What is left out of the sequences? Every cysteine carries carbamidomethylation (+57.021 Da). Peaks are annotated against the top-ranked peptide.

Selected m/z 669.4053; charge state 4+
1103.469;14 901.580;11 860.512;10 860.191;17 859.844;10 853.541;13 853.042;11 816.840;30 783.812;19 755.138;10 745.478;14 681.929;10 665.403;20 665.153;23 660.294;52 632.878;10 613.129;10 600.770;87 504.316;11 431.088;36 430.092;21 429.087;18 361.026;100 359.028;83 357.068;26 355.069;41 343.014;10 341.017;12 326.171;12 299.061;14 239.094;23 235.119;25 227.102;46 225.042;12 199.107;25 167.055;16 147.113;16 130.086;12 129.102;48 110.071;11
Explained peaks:
m/z 147.11: y1
m/z 504.32: y4
m/z 901.58: y8
m/z 745.48: y13 2+
m/z 853.04: y15 2+
m/z 783.81: y22 3+
m/z 816.84: y23 3+
m/z 859.84: y24 3+
m/z 227.10: b2
m/z 326.17: b3
m/z 129.10: y1-H2O
m/z 130.09: y1-NH3
m/z 199.11: a2
m/z 665.15: precursor-NH3 4+
m/z 665.40: precursor-NH3 4+ M+1
m/z 853.54: y15 2+ M+1
Shortlist:
#1 PEVSSKGATISKKGFKKAVVKTQKK, 90%
Mods: none; Calculated mass: 2673.5905 Da; Precursor error: +0.6 ppm; Matched intensity: 33%; Protein: Histone H2B type 1-A (H2BC1, Q96A08); Location: 2-26; Protein's organism: Homo sapiens; Measured neutral mass: 2673.592 Da; Residues the ladder does not order: S4-I10, S11-K12, K13-K17, A18-K21, T22-K24

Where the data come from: Sample organism: Homo sapiens. Digestion of the proteins employed trypsin. Fragmentation: HCD.